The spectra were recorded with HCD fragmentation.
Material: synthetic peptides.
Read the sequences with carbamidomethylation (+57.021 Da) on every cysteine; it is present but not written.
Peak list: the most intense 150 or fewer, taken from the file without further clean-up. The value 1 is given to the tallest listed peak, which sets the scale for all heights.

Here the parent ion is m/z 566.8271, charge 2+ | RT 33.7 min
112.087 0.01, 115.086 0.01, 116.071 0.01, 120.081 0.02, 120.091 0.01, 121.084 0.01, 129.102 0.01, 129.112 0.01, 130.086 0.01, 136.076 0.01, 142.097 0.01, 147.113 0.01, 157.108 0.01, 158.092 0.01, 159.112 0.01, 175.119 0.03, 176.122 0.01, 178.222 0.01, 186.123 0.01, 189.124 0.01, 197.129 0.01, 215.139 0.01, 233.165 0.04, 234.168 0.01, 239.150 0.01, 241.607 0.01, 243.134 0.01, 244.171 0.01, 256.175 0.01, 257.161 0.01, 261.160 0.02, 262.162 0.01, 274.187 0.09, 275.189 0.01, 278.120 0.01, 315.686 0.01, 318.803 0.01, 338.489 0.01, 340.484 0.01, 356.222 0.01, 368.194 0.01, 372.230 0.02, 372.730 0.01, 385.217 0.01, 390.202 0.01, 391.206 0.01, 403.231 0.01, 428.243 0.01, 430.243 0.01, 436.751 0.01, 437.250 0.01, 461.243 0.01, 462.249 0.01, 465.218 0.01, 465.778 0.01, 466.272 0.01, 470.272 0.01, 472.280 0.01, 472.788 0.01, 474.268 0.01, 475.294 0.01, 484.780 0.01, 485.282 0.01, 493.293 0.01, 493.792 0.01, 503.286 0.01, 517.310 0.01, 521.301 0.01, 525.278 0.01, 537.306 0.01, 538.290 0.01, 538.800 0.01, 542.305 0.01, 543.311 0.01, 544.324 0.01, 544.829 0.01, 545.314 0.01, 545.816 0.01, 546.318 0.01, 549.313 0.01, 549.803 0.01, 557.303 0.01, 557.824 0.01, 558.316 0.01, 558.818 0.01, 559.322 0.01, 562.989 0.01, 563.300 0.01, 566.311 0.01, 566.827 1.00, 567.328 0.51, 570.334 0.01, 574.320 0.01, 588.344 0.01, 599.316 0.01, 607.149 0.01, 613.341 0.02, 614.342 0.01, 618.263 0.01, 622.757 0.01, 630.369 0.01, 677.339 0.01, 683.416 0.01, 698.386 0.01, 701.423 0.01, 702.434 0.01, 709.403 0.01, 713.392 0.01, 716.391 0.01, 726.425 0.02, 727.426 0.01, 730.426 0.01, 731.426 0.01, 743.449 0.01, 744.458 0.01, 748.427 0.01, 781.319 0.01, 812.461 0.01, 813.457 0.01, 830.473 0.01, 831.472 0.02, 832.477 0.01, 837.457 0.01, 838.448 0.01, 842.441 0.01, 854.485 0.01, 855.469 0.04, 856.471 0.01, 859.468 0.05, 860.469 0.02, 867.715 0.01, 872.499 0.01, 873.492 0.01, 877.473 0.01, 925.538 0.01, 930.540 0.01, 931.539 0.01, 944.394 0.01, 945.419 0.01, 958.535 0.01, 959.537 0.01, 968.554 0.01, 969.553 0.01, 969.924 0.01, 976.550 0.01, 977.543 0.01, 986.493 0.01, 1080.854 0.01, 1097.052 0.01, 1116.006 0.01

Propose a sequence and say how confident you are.
FLELAREVR [99%]

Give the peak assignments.
- parent^2, 566.827
- parent^2 isotope, 567.328
- y2, 274.187
- b7, 859.468
- a2, 233.165
- y7-NH3, 855.469
- y1, 175.119
- imm(F), 120.081
- y6^2, 372.230
- a7, 831.472
- b2, 261.160
- b7 isotope, 860.469
- y6-NH3, 726.425
- y5-NH3, 613.341
- b8, 958.535
- parent-NH3^2, 558.316
- b3, 390.202
- y7-NH3 isotope, 856.471
- a8, 930.540
- a7 isotope, 832.477
- y8-NH3, 968.554
- parent-H2O^2, 557.824
- b6, 730.426
- y2 isotope, 275.189
- y8^2, 493.293
- y6^2 isotope, 372.730
- parent-NH3^2 isotope, 558.818
- y7^2, 436.751
- b8 isotope, 959.537
- y4-NH3, 542.305
- y6-NH3 isotope, 727.426
- y3, 403.231
- y7, 872.499
- y8-NH3 isotope, 969.553
- a8 isotope, 931.539
- int. LE, 243.134
- a2 isotope, 234.168
- imm(R-NH3), 112.087
- y5-NH3 isotope, 614.342
- y2-NH3, 257.161
- y1-NH3, 158.092
- b6 isotope, 731.426
- parent-NH3^2 2nd isotope, 559.322
- int. LE-CO, 215.139
- y6, 743.449
- y8-NH3^2, 484.780
- y5, 630.369
- b4, 503.286
- b2 isotope, 262.162
- int. ELAR, 470.272
- y8^2 isotope, 493.792
- y7^2 isotope, 437.250
- b3 isotope, 391.206
- b7-NH3, 842.441
- y1 isotope, 176.122
- y5^2, 315.686
- b5, 574.320
- y3-H2O, 385.217
- y7-H2O, 854.485
- y8-NH3^2 isotope, 485.282
- y4-NH3 isotope, 543.311
- y1-H2O, 157.108
- b6-NH3, 713.392
- a4, 475.294
- imm(R), 129.112
- y6 isotope, 744.458
- imm(F) isotope, 121.084
- a6, 702.434
- y2-H2O, 256.175

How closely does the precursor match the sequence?
Theoretical m/z 566.8273; mass error -0.3 ppm.